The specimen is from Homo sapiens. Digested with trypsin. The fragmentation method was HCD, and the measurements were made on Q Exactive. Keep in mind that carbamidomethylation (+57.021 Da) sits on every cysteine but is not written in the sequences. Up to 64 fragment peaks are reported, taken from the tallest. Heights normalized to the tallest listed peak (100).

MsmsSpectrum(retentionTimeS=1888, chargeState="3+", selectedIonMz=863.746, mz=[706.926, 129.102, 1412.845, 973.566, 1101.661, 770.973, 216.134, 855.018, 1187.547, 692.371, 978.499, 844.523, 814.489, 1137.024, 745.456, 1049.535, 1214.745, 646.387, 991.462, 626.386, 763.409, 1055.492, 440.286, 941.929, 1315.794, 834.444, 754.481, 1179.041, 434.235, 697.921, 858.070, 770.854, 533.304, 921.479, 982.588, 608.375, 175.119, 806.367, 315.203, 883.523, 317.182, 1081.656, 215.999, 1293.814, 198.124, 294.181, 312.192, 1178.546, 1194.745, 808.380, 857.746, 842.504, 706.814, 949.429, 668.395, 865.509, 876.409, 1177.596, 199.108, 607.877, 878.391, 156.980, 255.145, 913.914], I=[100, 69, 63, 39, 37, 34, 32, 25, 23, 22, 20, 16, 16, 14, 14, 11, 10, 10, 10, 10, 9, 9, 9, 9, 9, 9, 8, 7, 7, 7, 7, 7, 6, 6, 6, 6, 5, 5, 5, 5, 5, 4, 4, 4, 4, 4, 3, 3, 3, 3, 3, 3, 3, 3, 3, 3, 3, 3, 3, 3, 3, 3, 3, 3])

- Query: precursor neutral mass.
  2588.216 Da, calculated as (m/z − 1.00728) × 3.

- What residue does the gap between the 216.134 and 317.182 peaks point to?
  Peak-to-peak difference 101.048; matches threonine (T), residue mass 101.048.

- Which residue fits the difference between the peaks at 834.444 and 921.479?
  It works out to 87.035, which fits serine (S) (residue mass 87.032).

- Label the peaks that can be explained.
  175.12  y1
198.12  b2-H2O
199.11  b2-NH3
216.13  b2
317.18  b3
692.37  y6
706.81  b11^2
763.41  y7
770.85  b12^2
806.37  b13^2
834.44  y8
857.75  precursor-H2O^3
858.07  precursor-NH3^3
876.41  y16^2
878.39  b15^2
913.91  b16^2
921.48  y9
941.93  y17^2
949.43  b17^2
978.50  y10
991.46  y18^2
1049.54  y11
1055.49  y19^2
1137.02  y20^2
1177.60  y12
1178.55  y21-H2O^2
1179.04  y21-NH3^2
1187.55  y21^2

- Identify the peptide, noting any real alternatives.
  * SKTYQVMRECEQAGSAAPSVFSR [very strong, 99%]

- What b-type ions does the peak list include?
  b2, b3, b11, b12, b13, b15, b16 and b17.

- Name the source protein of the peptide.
  Musculoskeletal embryonic nuclear protein 1 (MUSTN1, Q8IVN3), residues 38 to 60.

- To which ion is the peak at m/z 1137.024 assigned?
  Assignment for m/z 1137.024: y20^2, i.e. the last 20 residues (YQVMRECEQAGSAAPSVFSR), charge 2+.

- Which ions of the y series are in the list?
  y1, y6, y7, y8, y9, y10, y11, y12, y16, y17, y18, y19, y20 and y21.